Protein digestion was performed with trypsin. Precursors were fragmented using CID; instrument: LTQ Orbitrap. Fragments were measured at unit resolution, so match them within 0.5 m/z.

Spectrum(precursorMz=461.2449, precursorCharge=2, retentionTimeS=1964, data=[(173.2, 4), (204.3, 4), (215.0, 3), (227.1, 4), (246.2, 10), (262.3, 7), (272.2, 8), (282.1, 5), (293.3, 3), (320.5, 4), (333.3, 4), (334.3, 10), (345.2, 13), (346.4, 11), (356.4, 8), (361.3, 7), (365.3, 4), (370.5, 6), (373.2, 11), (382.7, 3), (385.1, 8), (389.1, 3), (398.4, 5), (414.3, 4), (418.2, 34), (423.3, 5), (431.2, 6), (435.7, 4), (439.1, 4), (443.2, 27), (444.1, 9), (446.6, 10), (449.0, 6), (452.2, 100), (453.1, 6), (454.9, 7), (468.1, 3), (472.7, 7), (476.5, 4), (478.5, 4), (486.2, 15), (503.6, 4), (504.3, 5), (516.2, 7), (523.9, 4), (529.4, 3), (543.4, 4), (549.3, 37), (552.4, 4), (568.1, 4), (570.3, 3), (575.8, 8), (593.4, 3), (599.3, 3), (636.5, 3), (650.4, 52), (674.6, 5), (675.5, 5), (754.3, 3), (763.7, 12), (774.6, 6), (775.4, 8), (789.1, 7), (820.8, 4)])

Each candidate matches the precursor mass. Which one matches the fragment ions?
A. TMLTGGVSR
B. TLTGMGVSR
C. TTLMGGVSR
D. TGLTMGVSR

Result: D, TGLTMGVSR. Counting the matched b and y ions gives 8 for A, 8 for B, 5 for C and 10 for D.

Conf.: 99%
Peak identities:
452.2,p-18(2+)
650.4,y6
549.3,y5
418.2,y4
486.2,b5-18
345.2,a4
373.2,b4
272.2,b3
361.3,y3
504.3,b5